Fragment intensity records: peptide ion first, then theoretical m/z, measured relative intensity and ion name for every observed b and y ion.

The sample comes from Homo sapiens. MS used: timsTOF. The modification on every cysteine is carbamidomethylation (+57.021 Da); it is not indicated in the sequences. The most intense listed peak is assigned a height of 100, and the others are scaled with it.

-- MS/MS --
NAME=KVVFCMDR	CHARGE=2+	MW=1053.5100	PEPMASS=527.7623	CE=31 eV
Peak m/z;rel_int;ion
581.217;14;y4+
634.338;12;b5+
728.285;100;y5+
827.354;72;y6+
880.406;21;b7+
926.422;53;y7+

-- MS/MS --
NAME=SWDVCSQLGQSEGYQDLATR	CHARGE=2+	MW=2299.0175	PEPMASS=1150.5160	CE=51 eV
Peak m/z;rel_int;ion
274.119;94;b2+
276.167;74;y2+
347.204;73;y3+
389.146;100;b3+
460.288;52;y4+
488.214;86;b4+
575.315;48;y5+
703.373;21;y6+
863.335;71;b7+
866.437;28;y7+
923.458;19;y8+
976.419;17;b8+
1052.501;44;y9+
1139.533;35;y10+
1248.531;37;b11+
1324.613;23;y12+
1434.595;57;b13+

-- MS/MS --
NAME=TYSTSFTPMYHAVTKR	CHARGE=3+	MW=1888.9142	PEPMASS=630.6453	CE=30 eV
Peak m/z;rel_int;ion
265.118;61;b2+
352.150;57;b3+
503.269;47;y8++
503.330;21;y4+
551.795;62;y9++
574.367;35;y5+
602.319;14;y10++
711.426;33;y6+
719.369;98;y12++
769.893;76;y13++
813.409;71;y14++
858.409;21;b15++
894.941;100;y15++
1102.583;16;y9+

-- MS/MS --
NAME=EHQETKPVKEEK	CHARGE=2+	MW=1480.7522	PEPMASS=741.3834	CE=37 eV
Peak m/z;rel_int;ion
276.155;100;y2+
395.167;86;b3+
524.210;48;b4+
729.414;43;y6+
753.353;44;b6+
958.557;50;y8+
1087.599;80;y9+
1206.611;53;b10+
1215.658;60;y10+

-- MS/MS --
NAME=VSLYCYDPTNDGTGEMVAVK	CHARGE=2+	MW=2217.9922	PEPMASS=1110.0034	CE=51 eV
Peak m/z;rel_int;ion
676.370;34;y6+
733.391;100;y7+
901.376;37;b7+
1006.487;36;y10+
1318.631;40;y13+
1433.658;22;y14+
1596.721;52;y15+

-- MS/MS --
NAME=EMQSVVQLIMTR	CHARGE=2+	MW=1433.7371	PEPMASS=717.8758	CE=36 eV
Peak m/z;rel_int;ion
261.090;65;b2+
389.149;60;b3+
407.207;33;y3+
476.181;50;b4+
520.291;73;y4+
575.249;21;b5+
633.375;44;y5+
674.318;43;b6+
761.434;93;y6+
802.376;100;b7+
860.502;92;y7+
915.460;57;b8+
959.571;84;y8+
1046.603;52;y9+
1174.661;73;y10+

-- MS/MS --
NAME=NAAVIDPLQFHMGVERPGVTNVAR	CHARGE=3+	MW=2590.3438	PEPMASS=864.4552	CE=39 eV
Peak m/z;rel_int;ion
186.087;30;b2+
257.124;52;b3+
356.193;53;b4+
469.277;31;b5+
584.304;39;b6+
627.849;23;y12++
693.370;73;y13++
761.899;100;y14++
813.458;62;y8+
835.433;67;y15++
889.954;26;b16++
956.005;39;y17++
1004.531;45;y18++
1016.525;29;b19++
1062.044;44;y19++
1098.601;5;y10+
1118.586;48;y20++
1168.121;43;y21++
1203.639;29;y22++